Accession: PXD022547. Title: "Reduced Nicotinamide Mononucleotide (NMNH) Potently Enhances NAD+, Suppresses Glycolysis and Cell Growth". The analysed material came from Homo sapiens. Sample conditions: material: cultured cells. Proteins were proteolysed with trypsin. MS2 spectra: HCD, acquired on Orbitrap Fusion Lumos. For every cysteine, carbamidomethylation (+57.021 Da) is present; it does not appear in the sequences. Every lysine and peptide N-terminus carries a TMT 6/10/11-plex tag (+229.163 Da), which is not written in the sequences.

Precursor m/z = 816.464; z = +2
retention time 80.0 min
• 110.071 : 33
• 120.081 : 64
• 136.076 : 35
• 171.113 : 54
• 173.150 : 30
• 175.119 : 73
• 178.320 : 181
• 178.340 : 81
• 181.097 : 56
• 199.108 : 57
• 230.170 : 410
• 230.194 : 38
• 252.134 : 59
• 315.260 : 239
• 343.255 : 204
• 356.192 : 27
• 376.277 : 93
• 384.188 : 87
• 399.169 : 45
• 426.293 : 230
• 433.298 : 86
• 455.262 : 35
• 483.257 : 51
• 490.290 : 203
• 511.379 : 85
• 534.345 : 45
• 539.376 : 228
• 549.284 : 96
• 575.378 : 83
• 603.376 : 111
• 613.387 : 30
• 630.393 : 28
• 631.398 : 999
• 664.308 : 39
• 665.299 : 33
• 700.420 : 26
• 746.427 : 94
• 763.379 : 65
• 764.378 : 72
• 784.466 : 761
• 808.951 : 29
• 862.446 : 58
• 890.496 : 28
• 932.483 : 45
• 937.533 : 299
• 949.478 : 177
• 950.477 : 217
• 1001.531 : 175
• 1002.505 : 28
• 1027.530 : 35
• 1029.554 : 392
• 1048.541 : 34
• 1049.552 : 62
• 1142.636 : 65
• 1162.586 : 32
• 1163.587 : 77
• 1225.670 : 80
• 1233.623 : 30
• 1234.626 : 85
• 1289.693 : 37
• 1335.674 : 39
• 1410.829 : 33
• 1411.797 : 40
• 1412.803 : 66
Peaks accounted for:
y1	376.277
y2	433.298
y3	534.345
y4	631.398
y5	746.427
y7	1029.554
y8	1142.636
y9	1289.693
b1	343.255
b2	490.290
b3	603.376
b4	700.420
b6	1001.531
y4-18	613.387
y9-64	1225.670
b2-64	426.293
b3-64	539.376
b6-64	937.533
a1	315.260
a3	575.378
prec-64^2	784.466
int(PWD)	399.169
cleaved tag	230.170
Proposed peptides:
#1 IM[Oxidation]LPWDPTGK, firm, 99%
Theoretical neutral mass: 1630.9158 Da
Observed mass: 1630.913 Da
Stretches of unproven order: none